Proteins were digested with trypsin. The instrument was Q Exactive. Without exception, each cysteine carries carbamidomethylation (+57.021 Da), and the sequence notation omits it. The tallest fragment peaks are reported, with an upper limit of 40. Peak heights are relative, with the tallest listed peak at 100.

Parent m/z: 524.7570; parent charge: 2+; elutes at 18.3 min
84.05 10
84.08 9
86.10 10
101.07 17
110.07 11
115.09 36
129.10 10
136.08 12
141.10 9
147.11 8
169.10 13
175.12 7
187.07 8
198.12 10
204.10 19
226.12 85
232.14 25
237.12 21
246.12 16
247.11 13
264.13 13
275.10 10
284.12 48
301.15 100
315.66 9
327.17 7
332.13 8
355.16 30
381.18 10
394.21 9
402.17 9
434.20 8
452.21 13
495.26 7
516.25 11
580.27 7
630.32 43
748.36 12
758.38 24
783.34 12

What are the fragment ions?
204.10 y2, 301.15 y3, 169.10 b2, 381.18 b4, 452.21 b5, 748.36 b8, 187.07 y2-NH3, 284.12 y3-NH3, 580.27 y6-NH3, 434.20 b5-H2O, 141.10 a2, 516.25 prec-NH3++, 355.16 internal-APDA, 394.21 internal-APQP, 84.05 imm. Q-NH3, 101.07 imm. Q

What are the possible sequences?
#1 PAPDAAPQPQG 0.99

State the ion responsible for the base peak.
You are looking at y3 at m/z 301.15, which corresponds to the last 3 residues (PQG), charge 1+.

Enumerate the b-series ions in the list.
b2, b4, b5 and b8.

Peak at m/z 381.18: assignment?
The ion at m/z 381.18 is b4, corresponding to the first 4 residues (PAPD), charge 1+.

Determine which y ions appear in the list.
y2 and y3.